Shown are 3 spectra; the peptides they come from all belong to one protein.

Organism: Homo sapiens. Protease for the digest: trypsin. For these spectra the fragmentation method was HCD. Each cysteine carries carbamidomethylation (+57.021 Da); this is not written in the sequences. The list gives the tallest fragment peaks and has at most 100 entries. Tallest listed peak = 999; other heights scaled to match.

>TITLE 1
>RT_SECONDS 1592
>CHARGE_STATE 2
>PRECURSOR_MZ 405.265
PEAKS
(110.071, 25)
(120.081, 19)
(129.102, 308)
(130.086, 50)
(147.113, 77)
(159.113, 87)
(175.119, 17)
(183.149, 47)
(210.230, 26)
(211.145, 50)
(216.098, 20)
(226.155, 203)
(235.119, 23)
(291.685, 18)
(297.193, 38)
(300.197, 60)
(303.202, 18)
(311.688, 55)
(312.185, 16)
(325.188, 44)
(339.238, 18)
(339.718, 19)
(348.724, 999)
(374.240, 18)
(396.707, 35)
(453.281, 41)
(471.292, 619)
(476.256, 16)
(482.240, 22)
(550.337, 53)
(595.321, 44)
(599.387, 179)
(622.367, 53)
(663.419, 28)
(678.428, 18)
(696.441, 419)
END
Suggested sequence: IPKPAGVK
Match probability: 99%
Marked peaks: 129.102 is y(1)-H2O; 130.086 is y(1)-NH3; 147.113 is y(1); 183.149 is a(2); 211.145 is b(2); 226.155 is internal-PK; 291.685 is y(6)-NH3++; 297.193 is internal-KPA; 300.197 is y(6)++; 303.202 is y(3); 325.188 is internal-PAGV; 339.238 is b(3); 348.724 is y(7)++; 374.240 is y(4); 471.292 is y(5); 550.337 is internal-PKPAGV; 599.387 is y(6); 663.419 is b(7); 696.441 is y(7)

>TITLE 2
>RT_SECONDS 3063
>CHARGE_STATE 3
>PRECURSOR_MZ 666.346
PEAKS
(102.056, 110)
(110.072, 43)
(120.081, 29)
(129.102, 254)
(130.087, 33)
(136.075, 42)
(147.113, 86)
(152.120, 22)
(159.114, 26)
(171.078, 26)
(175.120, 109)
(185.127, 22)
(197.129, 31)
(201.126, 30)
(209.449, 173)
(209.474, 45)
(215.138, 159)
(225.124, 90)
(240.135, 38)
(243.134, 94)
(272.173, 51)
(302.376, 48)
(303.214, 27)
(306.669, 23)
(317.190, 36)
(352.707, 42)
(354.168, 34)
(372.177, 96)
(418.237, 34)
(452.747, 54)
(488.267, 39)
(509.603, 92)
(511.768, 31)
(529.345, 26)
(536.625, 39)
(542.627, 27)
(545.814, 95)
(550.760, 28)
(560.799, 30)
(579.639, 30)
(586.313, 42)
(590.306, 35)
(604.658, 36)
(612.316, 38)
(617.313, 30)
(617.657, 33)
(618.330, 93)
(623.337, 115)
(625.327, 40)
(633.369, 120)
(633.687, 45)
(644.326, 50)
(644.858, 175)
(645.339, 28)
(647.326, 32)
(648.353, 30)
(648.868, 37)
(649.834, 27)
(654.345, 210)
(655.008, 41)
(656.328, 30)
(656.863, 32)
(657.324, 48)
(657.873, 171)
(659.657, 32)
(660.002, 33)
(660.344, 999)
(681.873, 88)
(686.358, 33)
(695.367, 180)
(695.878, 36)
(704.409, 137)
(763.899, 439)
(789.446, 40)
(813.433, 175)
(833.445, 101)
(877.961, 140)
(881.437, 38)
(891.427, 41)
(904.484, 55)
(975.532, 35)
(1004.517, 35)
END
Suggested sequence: ELEVHTEALAAEASKDRK
Match probability: 99%
Marked peaks: 102.056 is a(1); 110.072 is Imm-H; 129.102 is y(1)-H2O; 130.087 is y(1)-NH3; 147.113 is y(1); 185.127 is internal-AL; 215.138 is a(2); 225.124 is b(2)-H2O; 243.134 is b(2); 303.214 is y(2); 317.190 is y(5)++; 352.707 is y(6)++; 354.168 is b(3)-H2O; 372.177 is b(3); 418.237 is y(3); 452.747 is y(8)++; 488.267 is y(9)++; 511.768 is b(9)++; 542.627 is y(15)+++; 623.337 is y(17)+++; 633.369 is y(5); 644.858 is y(12)++; 647.326 is b(12)++; 660.344 is parent-H2O+++; 686.358 is y(13)-H2O++; 695.367 is y(13)++; 704.409 is y(6); 763.899 is y(14)++; 813.433 is y(15)++; 833.445 is y(7); 877.961 is y(16)++; 891.427 is b(8)-H2O; 904.484 is y(8); 975.532 is y(9); 1004.517 is b(9)-H2O

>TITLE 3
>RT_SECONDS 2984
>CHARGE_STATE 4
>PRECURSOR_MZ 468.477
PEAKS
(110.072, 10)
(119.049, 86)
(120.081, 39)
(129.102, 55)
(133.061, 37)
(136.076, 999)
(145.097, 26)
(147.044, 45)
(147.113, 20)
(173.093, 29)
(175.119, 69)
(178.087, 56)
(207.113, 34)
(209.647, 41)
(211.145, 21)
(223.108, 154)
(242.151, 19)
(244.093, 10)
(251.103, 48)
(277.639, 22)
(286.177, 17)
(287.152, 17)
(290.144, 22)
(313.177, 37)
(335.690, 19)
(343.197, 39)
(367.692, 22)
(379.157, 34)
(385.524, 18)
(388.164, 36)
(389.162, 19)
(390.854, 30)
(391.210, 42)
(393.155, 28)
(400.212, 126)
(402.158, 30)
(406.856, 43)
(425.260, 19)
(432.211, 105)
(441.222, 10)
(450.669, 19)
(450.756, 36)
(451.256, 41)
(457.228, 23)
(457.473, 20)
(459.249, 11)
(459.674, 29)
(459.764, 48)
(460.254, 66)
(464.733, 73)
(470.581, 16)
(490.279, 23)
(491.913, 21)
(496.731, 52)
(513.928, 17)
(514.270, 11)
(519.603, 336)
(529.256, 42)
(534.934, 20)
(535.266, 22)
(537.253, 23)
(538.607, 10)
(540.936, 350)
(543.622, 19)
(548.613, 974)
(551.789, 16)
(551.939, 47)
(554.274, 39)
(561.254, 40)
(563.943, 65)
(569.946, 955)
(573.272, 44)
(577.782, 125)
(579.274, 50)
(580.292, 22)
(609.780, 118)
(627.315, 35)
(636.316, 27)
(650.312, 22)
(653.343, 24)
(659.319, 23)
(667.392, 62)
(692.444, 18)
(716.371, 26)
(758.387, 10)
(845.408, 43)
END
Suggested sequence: YSFRVPEEERM(ox)QQR
Match probability: 99%
Marked peaks: 120.081 is Imm-F; 136.076 is Imm-Y; 175.119 is y(1); 223.108 is a(2); 251.103 is b(2); 277.639 is b(4)++; 335.690 is y(5)-CH4SO++; 367.692 is y(5)++; 391.210 is internal-SFR; 400.212 is y(6)-CH4SO++; 406.856 is y(9)+++; 432.211 is y(6)++; 464.733 is y(7)-CH4SO++; 490.279 is internal-SFRV; 491.913 is y(11)+++; 496.731 is y(7)++; 514.270 is y(4)-CH4SO; 529.256 is y(8)-CH4SO++; 540.936 is y(12)+++; 554.274 is b(4); 561.254 is y(8)++; 569.946 is y(13)+++; 577.782 is y(9)-CH4SO++; 609.780 is y(9)++; 627.315 is y(10)-CH4SO++; 636.316 is b(5)-NH3; 650.312 is y(10)-H2O++; 653.343 is b(5); 659.319 is y(10)++; 845.408 is y(6)-H2O

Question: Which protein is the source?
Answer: Serine/threonine-protein kinase MRCK alpha (CDC42BPA, Q5VT25).